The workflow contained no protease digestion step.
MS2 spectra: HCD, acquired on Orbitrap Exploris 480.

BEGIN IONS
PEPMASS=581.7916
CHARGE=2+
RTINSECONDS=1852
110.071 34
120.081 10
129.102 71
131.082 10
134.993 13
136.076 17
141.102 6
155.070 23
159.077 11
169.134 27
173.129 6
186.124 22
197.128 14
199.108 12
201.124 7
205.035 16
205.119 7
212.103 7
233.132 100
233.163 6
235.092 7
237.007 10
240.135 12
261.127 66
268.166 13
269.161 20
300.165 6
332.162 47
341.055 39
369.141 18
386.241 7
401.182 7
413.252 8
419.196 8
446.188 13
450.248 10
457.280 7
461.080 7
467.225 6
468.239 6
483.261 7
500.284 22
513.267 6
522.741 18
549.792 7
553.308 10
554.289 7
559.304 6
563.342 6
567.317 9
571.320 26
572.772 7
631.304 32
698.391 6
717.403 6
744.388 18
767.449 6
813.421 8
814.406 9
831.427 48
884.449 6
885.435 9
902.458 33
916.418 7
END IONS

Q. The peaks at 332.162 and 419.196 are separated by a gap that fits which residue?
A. The spacing of 87.034 matches serine (S), whose residue mass is 87.032.

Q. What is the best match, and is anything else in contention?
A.
  M[Oxidation]LASLGKNPTD (0.99)

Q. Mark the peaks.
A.
  233.132 a2
  261.127 b2
  332.162 b3
  902.458 y9
  631.304 y6
  744.388 y7
  197.128 b2-64
  268.166 b3-64
  446.188 y4
  814.406 b8-17
  885.435 y9-17
  413.252 internal LGKN
  813.421 b8-18
  419.196 b4
  401.182 b4-18
  235.092 y2
  549.792 precursor-64^2+
  386.241 internal SLGK
  884.449 y9-18
  300.165 internal GKN

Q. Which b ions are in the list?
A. b2, b3 and b4.

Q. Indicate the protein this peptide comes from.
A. Myosin regulatory light polypeptide 9 (MYL9, P24844, Homo sapiens), residues 57 to 67 (shared; other genes: 2).